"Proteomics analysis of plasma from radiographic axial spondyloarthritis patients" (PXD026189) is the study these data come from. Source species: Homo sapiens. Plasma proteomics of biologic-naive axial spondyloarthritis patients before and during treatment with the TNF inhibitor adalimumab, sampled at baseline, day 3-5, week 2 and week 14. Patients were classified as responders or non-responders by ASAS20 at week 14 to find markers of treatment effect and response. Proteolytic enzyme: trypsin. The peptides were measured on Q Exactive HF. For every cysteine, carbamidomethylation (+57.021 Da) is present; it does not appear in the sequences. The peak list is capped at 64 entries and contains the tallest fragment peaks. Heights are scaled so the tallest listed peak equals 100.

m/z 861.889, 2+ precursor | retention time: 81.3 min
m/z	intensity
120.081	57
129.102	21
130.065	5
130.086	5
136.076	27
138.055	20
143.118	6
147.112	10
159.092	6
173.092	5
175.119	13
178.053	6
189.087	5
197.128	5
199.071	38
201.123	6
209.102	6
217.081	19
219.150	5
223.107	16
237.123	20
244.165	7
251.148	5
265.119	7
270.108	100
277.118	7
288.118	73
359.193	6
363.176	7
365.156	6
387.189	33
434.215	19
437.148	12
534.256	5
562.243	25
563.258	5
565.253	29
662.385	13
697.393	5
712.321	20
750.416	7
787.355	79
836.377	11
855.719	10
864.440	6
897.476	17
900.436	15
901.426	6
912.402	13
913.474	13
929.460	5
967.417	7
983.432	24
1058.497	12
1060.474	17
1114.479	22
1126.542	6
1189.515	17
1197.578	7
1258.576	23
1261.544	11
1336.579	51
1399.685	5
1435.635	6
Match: DTAVFECLPQHAMFG
Match probability: 99%
Modified residues: only the fixed ones; Elemental formula: C76H111N19O23S2; Monoisotopic mass: 1721.7542 Da; Matched intensity: 62%; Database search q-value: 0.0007; Protein match: Beta-2-glycoprotein 1 (APOH, P02749); Residues whose order the peaks leave open: D1-T2, P9-Q10, H11-M13, F14-G15
What each peak is: 223.107 (y2), 562.243 (y5), 787.355 (y7), 900.436 (y8), 1060.474 (y9), 1189.515 (y10), 1336.579 (y11), 1435.635 (y12), 217.081 (b2), 288.118 (b3), 387.189 (b4), 534.256 (b5), 199.071 (b2-H2O), 270.108 (b3-H2O), 189.087 (a2), 359.193 (a4), 173.092 (internal TA), 209.102 (internal HA), 277.118 (internal FE), 363.176 (internal PQH), 434.215 (internal PQHA), 437.148 (internal FEC), 565.253 (internal PQHAM), 712.321 (internal PQHAMF), 120.081 (imm. F)